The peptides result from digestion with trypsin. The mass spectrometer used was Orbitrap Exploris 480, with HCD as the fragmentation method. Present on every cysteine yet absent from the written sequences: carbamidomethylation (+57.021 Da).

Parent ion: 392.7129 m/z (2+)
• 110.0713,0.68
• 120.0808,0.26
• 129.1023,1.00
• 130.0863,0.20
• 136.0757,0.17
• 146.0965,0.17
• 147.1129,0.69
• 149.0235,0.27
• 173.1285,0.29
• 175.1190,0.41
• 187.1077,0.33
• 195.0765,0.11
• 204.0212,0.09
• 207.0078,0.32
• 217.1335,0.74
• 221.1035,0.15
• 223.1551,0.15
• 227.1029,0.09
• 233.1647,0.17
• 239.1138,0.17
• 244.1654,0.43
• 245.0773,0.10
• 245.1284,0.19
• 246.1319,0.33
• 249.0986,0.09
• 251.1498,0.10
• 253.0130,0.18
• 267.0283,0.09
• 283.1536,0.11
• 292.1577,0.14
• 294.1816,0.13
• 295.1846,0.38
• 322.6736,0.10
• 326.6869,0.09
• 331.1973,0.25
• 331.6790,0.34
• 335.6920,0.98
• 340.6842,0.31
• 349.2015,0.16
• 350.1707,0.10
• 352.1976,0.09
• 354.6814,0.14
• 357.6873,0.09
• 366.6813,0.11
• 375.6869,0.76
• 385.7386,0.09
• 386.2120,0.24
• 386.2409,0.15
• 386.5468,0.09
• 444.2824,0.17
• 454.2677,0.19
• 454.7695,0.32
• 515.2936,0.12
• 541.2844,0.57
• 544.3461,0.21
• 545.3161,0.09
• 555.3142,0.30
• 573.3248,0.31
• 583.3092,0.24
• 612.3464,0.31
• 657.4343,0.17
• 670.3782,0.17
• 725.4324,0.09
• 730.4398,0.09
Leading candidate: NPELSPK
Match probability: 99%
Next best: none
Modifications: none
Chemical formula: C34H57N9O12
Precursor error: -1.8 ppm
Protein's organism: Streptomyces albidoflavus
Assigned peaks:
ion	m/z
y1-H2O+	129.10
y1-NH3+	130.09
y1+	147.11
b2-NH3+	195.08
y2+	244.17
y6-H2O++	326.69
y3+	331.20
y6++	335.69
y4+	444.28
y5-H2O+	555.31
y5+	573.32
y6+	670.38